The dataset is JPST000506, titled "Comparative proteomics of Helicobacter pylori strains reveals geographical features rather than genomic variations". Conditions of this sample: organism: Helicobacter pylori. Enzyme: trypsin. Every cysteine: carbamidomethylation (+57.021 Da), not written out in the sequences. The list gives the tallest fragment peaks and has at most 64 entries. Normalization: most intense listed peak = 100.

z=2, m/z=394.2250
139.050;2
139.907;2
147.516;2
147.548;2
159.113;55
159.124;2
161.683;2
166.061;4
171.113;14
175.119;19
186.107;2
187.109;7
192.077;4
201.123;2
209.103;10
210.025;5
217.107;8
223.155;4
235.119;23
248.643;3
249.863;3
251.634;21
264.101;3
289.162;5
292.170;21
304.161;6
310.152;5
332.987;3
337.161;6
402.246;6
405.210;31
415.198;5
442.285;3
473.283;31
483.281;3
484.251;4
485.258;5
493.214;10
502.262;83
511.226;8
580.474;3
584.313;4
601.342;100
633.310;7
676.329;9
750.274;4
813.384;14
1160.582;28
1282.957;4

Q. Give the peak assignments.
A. 175.119: y1 +R, 289.162: y2 +N, 402.246: y3 +L, 473.283: y4 +A, 601.342: y5 +Q, 187.109: b2 +SV, 584.313: y5-NH3, 159.113: a2

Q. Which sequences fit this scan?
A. SVQALNR (98%)
Apparently also in the isolation window: TAHQSSPTPHIHSSPTER/5 at m/z 394.80, with 304.161: y2, 310.152: b3, 405.210: y3, 502.262: y4, 676.329: y6, 813.384: y7, 1160.582: y10